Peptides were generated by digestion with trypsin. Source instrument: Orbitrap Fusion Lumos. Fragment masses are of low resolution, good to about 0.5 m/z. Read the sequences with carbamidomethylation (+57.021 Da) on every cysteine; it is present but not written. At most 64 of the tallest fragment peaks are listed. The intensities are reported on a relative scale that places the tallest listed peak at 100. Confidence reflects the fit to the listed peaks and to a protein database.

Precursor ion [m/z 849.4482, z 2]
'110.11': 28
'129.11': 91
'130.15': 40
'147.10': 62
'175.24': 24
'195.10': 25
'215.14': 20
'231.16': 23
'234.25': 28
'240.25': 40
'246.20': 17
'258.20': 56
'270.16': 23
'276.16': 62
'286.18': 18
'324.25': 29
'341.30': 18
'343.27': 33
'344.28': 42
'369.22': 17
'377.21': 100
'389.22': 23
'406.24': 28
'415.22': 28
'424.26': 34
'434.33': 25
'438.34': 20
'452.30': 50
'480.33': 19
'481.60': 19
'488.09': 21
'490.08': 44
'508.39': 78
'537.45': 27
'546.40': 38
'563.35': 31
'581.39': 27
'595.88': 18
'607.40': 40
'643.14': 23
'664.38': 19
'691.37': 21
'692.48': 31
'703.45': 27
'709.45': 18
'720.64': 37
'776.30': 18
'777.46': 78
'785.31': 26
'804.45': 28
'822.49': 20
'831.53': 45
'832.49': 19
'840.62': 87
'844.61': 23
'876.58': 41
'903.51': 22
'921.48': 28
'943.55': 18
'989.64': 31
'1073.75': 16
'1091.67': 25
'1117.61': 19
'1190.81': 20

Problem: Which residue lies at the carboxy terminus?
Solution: Lysine, symbol K.

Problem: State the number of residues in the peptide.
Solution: Number of residues: 15.

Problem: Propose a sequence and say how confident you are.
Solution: EKGHEQLVGLVMTEK
Est. probability: 99%
Also possible: none found

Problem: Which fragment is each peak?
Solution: {"imm H": 110.11, "y1-H2O": 129.11, "y1": 147.10, "b2-H2O": 240.25, "b2": 258.20, "y2": 276.16, "y3": 377.21, "y7(2+)": 389.22, "a4": 424.26, "b4-H2O": 434.33, "b4": 452.30, "y4": 508.39, "b10(2+)": 546.40, "b5-H2O": 563.35, "b5": 581.39, "b11(2+)": 595.88, "y5": 607.40, "b6-H2O": 691.37, "y12(2+)": 692.48, "y6-NH3": 703.45, "b6": 709.45, "y7": 777.46, "b7-H2O": 804.45, "b7": 822.49, "prec-H2O(2+)": 840.62, "y8": 876.58, "b8-H2O": 903.51, "b8": 921.48, "y9": 989.64, "b10": 1091.67, "y10": 1117.61, "b11": 1190.81}

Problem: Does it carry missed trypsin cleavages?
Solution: Uncut after K2; total 1.